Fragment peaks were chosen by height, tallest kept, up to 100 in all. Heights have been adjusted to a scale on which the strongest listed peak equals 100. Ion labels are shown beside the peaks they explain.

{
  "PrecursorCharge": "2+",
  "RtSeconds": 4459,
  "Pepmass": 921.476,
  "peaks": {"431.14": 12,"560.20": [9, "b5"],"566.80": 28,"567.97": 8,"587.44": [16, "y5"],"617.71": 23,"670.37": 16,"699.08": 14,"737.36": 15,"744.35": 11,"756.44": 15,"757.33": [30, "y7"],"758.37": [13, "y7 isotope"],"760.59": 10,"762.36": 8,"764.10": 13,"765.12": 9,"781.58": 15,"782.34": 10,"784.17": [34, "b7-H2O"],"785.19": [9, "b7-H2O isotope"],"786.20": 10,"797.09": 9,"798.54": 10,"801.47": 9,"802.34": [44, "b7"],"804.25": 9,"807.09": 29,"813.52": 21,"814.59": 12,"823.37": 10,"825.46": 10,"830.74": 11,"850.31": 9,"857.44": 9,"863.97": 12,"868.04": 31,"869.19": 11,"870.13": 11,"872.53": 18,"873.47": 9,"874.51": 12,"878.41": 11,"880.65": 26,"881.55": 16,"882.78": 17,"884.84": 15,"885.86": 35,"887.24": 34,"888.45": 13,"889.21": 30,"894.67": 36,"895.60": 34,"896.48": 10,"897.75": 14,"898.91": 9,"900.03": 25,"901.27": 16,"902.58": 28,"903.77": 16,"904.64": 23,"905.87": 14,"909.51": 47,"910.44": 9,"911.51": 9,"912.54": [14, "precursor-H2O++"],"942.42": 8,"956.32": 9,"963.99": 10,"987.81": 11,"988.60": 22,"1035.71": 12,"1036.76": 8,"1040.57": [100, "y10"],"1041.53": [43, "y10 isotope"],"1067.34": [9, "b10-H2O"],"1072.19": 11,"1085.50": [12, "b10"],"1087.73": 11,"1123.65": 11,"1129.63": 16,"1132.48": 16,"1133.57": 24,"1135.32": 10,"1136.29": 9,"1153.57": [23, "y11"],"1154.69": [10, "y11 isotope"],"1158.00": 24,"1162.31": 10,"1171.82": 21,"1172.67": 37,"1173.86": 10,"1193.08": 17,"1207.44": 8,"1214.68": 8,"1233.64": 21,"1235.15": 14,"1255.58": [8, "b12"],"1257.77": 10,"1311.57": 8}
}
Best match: VEDESELPSVAVAVLER
Probability correct: 90%
Runners-up: nothing close
Modified residues: none
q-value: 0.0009

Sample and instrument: Digestion enzyme: trypsin. MS2 fragmentation method: CID. Fragment tolerance: 0.5 m/z.